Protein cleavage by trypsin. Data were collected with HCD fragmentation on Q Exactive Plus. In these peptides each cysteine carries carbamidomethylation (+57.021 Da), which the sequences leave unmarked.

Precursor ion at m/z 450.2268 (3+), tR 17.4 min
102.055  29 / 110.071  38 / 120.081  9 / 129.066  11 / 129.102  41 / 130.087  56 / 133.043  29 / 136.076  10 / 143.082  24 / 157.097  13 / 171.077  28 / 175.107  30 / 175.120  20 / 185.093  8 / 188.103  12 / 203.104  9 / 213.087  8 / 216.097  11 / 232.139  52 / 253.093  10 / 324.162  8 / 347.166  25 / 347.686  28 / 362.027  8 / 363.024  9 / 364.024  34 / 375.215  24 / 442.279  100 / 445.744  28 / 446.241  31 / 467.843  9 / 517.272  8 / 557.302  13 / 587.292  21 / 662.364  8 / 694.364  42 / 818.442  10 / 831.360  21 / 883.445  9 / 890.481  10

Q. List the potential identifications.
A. NTENPVHDPIGR
Estimated probability: 99%

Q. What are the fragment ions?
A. immonium E 102.055 | immonium H 110.071 | y1+ 175.120 | a2+ 188.103 | b2+ 216.097 | y2+ 232.139 | y6++ 347.686 | y4+ 442.279 | y8++ 445.744 | y5+ 557.302 | y6+ 694.364 | y8+ 890.481

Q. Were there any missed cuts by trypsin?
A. Zero missed sites.

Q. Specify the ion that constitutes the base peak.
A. Peak at m/z 442.279, assigned y4+: the last 4 residues (PIGR), charge 1+.